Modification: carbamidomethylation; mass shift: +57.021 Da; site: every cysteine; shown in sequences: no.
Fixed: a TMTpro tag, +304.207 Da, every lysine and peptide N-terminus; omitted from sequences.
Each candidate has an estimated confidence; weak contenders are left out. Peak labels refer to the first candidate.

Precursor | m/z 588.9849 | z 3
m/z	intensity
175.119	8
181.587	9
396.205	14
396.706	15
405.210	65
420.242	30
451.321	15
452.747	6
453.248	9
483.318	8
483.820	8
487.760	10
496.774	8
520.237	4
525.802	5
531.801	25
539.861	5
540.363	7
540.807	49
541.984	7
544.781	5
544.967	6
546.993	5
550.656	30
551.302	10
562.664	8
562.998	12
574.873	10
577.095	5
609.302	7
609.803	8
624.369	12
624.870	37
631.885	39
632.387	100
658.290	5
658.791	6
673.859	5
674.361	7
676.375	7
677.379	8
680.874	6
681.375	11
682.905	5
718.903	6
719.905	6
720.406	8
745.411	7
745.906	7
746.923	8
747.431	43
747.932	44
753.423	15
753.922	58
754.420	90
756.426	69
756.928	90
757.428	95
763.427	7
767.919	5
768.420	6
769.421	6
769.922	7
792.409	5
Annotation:
m/z 175.119: y1
m/z 405.210: y3
m/z 520.237: y4
m/z 420.242: b1
m/z 483.318: b3 2+
m/z 539.861: b4 2+
m/z 680.874: b6 2+
m/z 624.369: y8-H3PO4 2+
m/z 631.885: b6-H3PO4 2+
m/z 746.923: b8-H3PO4 2+
m/z 483.820: b3 2+ iso1
Ranked matches:
- DIKLS[Phospho]DTER (90%)
Explained intensity: 16%
Bond coverage: 6 of 8
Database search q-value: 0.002
Source protein: Splicing factor 3B subunit 3, putative (PF3D7_1234800, Q8I574)
Organism: Plasmodium falciparum
Order not fixed by the main ion series: I2-K3, T7-E8

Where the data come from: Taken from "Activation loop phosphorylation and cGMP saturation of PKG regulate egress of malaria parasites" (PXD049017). Organism of origin: Plasmodium falciparum 3D7. The sample: strain: 3D7; material: schizonts; treatment: compound 2 for 2 h then washout for 15 min; extract: phosphopeptides (SMOAC TiO2 and Fe-NTA), high pH reversed-phase fraction; tmt mix: PKG-GFP control, pkg T695A and pkg T695E lines (rapamycin treated), 3 biological x 2 technical replicates; fraction: 4. Proteins were cut into peptides with trypsin. Spectra from Orbitrap Eclipse, fragmentation method CID.